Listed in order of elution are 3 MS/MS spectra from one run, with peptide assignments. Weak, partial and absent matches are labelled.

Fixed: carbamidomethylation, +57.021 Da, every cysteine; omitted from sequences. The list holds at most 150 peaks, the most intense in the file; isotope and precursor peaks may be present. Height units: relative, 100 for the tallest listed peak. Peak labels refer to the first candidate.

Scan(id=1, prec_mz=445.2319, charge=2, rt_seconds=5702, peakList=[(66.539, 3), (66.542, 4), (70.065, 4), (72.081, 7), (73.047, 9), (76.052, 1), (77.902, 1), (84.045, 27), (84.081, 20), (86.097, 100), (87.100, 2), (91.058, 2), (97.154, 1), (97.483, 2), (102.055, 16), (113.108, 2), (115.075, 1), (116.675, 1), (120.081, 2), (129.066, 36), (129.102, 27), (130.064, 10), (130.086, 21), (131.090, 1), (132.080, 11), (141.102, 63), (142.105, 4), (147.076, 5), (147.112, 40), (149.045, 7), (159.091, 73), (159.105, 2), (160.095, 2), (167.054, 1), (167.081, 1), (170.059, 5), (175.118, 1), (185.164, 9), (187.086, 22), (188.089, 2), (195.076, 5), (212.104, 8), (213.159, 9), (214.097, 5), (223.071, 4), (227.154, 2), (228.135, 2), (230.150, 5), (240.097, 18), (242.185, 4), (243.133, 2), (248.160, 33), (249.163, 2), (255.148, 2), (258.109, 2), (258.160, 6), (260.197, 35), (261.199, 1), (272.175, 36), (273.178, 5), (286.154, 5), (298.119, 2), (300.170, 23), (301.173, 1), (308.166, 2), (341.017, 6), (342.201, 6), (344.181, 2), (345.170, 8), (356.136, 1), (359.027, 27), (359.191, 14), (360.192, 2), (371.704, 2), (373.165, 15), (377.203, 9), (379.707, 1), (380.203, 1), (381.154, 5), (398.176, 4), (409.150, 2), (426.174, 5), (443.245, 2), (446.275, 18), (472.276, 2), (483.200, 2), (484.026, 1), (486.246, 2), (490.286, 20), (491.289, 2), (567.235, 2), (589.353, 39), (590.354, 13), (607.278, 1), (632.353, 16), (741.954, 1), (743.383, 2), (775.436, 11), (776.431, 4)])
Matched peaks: no assignments
Proposed sequence: unassigned

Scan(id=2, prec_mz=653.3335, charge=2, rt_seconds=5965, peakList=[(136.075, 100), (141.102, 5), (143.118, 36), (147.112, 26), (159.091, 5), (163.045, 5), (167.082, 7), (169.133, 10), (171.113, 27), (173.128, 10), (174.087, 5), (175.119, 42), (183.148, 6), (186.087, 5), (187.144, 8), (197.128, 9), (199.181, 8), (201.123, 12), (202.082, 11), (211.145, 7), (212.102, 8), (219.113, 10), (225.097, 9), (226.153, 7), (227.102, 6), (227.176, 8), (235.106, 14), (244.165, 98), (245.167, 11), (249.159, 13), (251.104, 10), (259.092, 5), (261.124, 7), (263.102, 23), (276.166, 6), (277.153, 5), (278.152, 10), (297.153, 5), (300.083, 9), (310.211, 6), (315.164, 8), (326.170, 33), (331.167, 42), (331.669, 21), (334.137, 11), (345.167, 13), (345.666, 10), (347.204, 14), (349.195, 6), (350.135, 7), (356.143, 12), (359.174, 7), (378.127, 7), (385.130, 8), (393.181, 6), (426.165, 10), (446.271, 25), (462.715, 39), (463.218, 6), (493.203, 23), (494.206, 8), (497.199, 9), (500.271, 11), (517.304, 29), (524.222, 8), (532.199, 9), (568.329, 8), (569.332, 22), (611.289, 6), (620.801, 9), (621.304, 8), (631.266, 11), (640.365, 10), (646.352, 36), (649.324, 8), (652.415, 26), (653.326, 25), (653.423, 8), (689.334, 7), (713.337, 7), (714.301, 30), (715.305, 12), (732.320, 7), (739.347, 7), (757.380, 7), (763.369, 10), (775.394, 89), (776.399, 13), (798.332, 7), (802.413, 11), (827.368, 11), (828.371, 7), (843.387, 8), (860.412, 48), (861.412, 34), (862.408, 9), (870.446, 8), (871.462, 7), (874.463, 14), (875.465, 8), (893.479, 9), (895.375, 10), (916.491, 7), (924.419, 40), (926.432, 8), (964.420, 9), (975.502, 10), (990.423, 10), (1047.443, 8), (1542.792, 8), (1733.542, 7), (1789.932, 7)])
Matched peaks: no assignments
Proposed sequence: unidentified

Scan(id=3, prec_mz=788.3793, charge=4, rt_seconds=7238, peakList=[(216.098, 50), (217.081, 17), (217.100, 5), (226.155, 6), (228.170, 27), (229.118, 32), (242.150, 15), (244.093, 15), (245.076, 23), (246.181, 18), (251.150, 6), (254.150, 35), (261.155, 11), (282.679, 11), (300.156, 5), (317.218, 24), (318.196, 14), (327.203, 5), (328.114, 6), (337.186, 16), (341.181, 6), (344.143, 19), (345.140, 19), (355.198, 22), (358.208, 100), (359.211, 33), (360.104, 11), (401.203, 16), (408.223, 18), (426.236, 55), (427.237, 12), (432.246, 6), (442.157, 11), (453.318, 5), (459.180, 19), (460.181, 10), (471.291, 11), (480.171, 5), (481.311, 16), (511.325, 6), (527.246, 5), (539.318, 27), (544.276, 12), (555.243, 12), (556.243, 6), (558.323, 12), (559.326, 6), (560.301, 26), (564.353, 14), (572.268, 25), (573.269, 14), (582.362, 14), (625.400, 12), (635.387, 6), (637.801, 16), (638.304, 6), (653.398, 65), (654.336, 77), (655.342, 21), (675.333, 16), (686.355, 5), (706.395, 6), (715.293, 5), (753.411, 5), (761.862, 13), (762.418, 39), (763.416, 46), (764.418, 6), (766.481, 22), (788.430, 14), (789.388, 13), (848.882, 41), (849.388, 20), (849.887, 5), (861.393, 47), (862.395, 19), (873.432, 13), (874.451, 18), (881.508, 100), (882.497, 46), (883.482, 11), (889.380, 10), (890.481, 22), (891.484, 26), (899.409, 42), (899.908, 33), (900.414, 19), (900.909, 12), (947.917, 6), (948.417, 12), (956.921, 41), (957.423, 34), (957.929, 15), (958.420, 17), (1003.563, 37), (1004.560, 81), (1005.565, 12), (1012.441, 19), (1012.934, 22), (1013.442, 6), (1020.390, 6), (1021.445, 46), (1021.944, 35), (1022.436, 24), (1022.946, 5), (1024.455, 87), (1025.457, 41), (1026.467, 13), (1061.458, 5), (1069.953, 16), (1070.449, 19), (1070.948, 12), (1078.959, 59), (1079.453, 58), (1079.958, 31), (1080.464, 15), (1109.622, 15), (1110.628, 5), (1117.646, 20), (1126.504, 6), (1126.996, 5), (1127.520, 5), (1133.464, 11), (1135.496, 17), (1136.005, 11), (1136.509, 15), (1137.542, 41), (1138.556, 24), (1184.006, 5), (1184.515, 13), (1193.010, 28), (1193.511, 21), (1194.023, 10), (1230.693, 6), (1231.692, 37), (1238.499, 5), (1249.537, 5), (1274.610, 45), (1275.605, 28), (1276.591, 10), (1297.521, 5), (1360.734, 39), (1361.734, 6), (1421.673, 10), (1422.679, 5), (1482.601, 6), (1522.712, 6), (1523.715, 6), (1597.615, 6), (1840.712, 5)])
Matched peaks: no assignments
Proposed sequence: no reliable match
Part of the spectrum fits: SQENILQGFSLPNK, charge 2, m/z 787.91; its peaks: 216.098 = b2; 261.155 = y2; 345.140 = b3; 358.208 = y3; 459.180 = b4; 471.291 = y4; 558.323 = y5; 572.268 = b5; 762.418 = y7; 1003.563 = y9

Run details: Sample: Mus musculus. The study asks how Anks3 mediates cilia-dependent polycystin signaling in the kidney. Anks3 was immunoprecipitated from primary kidney cell cultures of an inducible Pkd1 conditional mouse line, with (Pkd1 knockout) or without (wild type) in vitro doxycycline induction, three mice each. The Anks3 interactors and phosphorylation changes were compared by label-free proteomics. Anti-Anks3 immunoprecipitation with Protein G magnetic beads; SDS-PAGE, 75 kDa band excised, in-gel reduction, alkylation and trypsin digestion; nanoACQUITY C18 nanoLC, Orbitrap HCD MS/MS, label-free quantitation, triplicate injections. Sample conditions: strain: Pkd1 flox/flox; Pax8rtTA; TetOCre; material: primary kidney cell culture; extract: anti-Anks3 immunoprecipitate, 75 kDa gel band. Digestion: trypsin. MS/MS acquired on Q Exactive Plus.